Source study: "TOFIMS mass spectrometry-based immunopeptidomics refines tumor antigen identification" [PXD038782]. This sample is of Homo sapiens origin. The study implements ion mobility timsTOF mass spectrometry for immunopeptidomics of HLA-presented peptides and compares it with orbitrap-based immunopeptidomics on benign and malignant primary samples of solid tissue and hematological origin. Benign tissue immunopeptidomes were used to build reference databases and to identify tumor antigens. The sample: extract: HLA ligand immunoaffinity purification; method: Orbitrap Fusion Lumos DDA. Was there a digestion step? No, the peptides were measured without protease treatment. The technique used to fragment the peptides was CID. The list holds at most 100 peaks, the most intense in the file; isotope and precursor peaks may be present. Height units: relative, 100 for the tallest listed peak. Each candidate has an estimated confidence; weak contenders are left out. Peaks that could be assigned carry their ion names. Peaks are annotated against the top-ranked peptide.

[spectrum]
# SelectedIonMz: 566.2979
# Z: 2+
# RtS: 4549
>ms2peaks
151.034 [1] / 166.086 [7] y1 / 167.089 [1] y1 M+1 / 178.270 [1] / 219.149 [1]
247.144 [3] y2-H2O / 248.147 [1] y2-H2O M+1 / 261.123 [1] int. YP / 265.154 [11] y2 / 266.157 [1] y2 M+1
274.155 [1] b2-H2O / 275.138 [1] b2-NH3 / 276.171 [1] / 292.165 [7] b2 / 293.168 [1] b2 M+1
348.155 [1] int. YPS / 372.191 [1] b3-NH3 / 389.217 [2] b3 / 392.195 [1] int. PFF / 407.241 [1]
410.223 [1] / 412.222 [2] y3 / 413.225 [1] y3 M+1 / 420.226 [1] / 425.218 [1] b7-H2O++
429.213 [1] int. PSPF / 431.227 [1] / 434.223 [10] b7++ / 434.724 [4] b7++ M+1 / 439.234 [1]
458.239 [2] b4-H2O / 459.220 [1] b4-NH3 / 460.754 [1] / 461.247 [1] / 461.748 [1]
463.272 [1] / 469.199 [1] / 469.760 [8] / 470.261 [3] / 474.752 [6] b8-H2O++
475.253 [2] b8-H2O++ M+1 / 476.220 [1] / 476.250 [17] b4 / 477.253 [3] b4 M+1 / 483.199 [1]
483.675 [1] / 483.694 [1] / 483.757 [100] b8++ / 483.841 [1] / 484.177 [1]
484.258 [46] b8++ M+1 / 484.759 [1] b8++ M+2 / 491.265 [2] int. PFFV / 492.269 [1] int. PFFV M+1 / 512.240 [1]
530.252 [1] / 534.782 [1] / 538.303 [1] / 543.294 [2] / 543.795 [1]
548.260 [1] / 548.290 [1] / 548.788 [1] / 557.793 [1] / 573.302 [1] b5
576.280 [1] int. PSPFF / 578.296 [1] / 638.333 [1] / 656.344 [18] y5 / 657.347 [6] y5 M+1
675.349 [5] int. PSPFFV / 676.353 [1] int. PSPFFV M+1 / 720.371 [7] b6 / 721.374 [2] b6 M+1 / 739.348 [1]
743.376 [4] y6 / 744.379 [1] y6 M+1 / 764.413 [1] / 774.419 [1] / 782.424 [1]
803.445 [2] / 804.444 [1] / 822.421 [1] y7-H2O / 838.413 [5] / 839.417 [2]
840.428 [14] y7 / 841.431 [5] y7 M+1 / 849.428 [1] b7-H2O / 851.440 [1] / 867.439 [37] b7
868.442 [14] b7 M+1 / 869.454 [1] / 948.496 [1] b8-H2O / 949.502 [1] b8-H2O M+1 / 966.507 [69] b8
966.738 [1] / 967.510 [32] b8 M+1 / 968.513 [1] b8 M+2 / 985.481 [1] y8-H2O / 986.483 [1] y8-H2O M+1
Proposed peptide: KYPSPFFVF
Conf.: 0.99
Mass error: +1.0 ppm
Backbone bonds with an ion: 7 of 8
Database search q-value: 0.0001
From protein: ATP-dependent RNA helicase A (DHX9, Q08211)
Position in protein: 1037-1045
Taxon: Homo sapiens